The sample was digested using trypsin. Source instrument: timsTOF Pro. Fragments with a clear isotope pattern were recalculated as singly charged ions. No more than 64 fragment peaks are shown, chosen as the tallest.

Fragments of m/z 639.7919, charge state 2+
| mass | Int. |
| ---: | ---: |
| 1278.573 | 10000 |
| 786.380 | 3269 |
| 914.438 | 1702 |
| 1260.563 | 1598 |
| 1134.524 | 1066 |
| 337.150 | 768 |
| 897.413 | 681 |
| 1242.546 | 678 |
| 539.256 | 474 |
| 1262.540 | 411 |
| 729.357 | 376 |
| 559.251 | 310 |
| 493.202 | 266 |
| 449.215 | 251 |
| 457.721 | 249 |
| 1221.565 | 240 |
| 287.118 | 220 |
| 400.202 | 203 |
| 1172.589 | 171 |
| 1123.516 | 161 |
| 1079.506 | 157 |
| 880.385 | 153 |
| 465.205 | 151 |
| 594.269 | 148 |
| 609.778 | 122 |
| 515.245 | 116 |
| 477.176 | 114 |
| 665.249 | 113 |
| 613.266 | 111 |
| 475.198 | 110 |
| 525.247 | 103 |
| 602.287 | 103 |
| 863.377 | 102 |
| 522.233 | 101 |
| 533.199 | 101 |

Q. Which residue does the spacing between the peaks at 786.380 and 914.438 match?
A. The gap amounts to 128.058; the matching residue is glutamine (Q) at residue mass 128.059.

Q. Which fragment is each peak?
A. 287.118 y2, 400.202 y3, 729.357 y5, 786.380 y6, 914.438 y7, 457.721 y7(2+), 539.256 y8(2+), 1134.524 y9, 1221.565 y10, 493.202 b5, 665.249 b7, 1123.516 b10, 897.413 y7-NH3, 449.215 y7-NH3(2+), 559.251 y9-NH3(2+), 602.287 y10-H2O(2+), 475.198 b5-H2O, 533.199 b6-NH3, 1278.573 precursor, 515.245 internal QGDK(+86.04)

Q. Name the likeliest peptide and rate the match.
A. GSGYQGDK(+86.04)IMH
Match probability: 0.90
Alternatives: none close

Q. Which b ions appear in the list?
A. b5, b7 and b10.

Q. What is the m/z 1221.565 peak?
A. The ion at m/z 1221.565 is y10, corresponding to the last 10 residues (SGYQGDKIMH), charge 1+.

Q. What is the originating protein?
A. Dipeptidyl peptidase 4 (Dpp4, P28843), residues 576 to 586.